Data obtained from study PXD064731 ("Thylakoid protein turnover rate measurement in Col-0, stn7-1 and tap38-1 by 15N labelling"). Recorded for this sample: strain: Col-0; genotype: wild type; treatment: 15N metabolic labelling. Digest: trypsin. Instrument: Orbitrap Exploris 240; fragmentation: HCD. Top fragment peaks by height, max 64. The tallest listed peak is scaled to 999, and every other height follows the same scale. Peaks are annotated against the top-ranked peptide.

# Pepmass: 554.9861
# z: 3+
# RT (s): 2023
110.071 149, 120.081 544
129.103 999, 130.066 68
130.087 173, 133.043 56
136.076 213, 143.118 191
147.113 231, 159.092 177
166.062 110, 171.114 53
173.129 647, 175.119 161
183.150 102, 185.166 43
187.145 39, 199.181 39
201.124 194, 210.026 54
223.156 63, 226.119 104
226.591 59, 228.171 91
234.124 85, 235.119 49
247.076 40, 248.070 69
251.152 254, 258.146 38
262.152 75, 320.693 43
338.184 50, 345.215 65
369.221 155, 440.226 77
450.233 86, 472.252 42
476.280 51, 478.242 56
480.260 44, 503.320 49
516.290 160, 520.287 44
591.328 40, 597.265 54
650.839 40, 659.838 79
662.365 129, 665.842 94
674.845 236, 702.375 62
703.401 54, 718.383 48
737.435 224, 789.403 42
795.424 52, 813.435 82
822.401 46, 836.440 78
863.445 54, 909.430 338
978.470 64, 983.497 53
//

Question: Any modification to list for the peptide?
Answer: Modifications to report: none.

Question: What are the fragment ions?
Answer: 147.11 = y1 +K, 503.32 = y5, 320.69 = y6(2+) +H, 737.44 = y7 +P, 369.22 = y7(2+), 251.15 = b2 +LH, 338.18 = b3 +S, 813.44 = b8, 702.38 = b14(2+), 129.10 = y1-18, 130.09 = y1-17, 795.42 = b8-18, 223.16 = a2, 478.24 = internal-PHATA, 591.33 = internal-PHATAI, 110.07 = imm(H), 120.08 = imm(F)

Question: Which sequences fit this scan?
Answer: LHSLFTGGIPHATAIK (confidence 99%)

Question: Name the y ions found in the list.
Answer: y1, y5, y6 and y7.

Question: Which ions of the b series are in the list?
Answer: b2, b3, b8 and b14.